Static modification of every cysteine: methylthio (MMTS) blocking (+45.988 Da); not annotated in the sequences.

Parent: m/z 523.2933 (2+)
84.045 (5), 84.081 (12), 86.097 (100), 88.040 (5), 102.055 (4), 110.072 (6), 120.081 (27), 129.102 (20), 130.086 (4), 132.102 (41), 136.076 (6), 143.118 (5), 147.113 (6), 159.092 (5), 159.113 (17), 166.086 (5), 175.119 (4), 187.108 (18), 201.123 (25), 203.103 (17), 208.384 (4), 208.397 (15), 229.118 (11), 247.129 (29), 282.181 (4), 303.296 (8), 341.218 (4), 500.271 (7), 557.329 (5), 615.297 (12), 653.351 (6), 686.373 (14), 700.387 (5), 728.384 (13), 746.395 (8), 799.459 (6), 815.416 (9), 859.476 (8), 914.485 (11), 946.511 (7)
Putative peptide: VSIKEELDI
Confidence: 0.99
Modifications: none; Elemental formula: C46H80N10O17; Share of listed intensity explained: 68%; Bonds covered: 7 of 8; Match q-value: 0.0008
Fragment annotation: imm. E-H2O (84.045), imm. K-NH3 (84.081), imm. L/I (86.097), imm. D (88.040), imm. E (102.055), y1 (132.102), a2 (159.113), b2 (187.108), internal SI (201.123), y2-H2O (229.118), y2 (247.129), b3-H2O (282.181), internal IKEE (500.271), b5 (557.329), b6 (686.373), y6-H2O (728.384), y6 (746.395), b7 (799.459), y7 (859.476), b8 (914.485), y8 (946.511)

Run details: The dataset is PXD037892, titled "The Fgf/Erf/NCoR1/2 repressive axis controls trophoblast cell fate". Sampled organism(s): Mus musculus. Sample conditions: strain: TSGFP trophoblast stem cell line; material: trophoblast stem cells; genotype: Tbl1x-3xFlag overexpression; treatment: PD0325901; dose: 3 µM; extract: anti-FLAG co-immunoprecipitation of nuclear extract, on-bead digest; method: Q Exactive HF. The digestion used trypsin. Peptide fragmentation: HCD.